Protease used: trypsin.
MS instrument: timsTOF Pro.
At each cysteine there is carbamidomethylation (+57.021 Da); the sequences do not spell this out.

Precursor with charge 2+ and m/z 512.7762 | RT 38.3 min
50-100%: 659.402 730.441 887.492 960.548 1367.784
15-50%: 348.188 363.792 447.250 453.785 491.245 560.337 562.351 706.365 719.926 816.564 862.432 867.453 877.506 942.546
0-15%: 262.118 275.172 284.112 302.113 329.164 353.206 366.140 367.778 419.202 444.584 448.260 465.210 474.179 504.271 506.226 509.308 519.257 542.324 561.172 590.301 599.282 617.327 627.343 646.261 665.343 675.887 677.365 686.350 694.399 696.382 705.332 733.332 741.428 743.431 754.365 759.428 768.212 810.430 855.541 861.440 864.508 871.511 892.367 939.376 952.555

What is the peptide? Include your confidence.
1. M[+15.9949]FAVIVSGGK, 99%

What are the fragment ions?
- y4, 348.188
- b3, 366.140
- y5, 447.250
- b4, 465.210
- y6-H2O, 542.324
- y6, 560.337
- y7, 659.402
- b6, 677.365
- y8, 730.441
- y9, 877.506

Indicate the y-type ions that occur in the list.
y4, y5, y6, y7, y8 and y9.